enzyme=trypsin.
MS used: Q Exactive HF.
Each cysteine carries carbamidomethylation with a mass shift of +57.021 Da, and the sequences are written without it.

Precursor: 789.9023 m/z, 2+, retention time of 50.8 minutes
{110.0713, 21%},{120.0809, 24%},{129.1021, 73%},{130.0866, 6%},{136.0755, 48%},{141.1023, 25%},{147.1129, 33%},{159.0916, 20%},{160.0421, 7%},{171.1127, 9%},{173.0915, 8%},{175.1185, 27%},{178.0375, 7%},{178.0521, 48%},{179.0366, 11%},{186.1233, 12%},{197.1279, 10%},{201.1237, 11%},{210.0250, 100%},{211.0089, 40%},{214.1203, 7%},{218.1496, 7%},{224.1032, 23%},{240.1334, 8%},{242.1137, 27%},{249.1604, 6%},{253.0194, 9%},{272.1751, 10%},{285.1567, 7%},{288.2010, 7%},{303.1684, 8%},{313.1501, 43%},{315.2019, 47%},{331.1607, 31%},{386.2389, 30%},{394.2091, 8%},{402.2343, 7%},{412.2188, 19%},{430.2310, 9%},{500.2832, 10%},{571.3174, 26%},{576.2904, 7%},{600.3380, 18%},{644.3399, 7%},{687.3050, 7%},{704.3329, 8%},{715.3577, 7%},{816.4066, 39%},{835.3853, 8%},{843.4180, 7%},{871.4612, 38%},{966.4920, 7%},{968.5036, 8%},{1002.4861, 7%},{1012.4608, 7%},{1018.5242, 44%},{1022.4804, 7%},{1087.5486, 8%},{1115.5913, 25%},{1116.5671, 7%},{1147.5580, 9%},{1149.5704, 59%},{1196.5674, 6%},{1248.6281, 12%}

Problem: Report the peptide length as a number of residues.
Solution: Number of residues: 16.

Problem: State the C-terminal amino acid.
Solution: That is lysine (K).

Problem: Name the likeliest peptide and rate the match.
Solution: GTTAVMFSNVANAPAK
Conf.: secure, 99%
Runners-up: none

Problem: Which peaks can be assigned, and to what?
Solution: 120.08 is F immonium; 129.10 is y1-H2O; 130.09 is y1-NH3; 147.11 is y1; 201.12 is y2-NH3; 218.15 is y2; 240.13 is internal APA; 242.11 is b3-H2O; 285.16 is internal NVA; 303.17 is a4; 313.15 is b4-H2O; 315.20 is y3; 331.16 is b4; 386.24 is y4; 402.23 is a5; 412.22 is b5-H2O; 430.23 is b5; 500.28 is y5; 571.32 is y6; 871.46 is y9; 1018.52 is y10; 1149.57 is y11; 1248.63 is y12

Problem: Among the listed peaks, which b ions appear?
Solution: b4 and b5.

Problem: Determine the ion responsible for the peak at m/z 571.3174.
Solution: The ion y6 gives the peak at m/z 571.3174; it corresponds to the last 6 residues (ANAPAK), charge 1+.

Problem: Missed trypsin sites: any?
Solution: Missed sites: 0.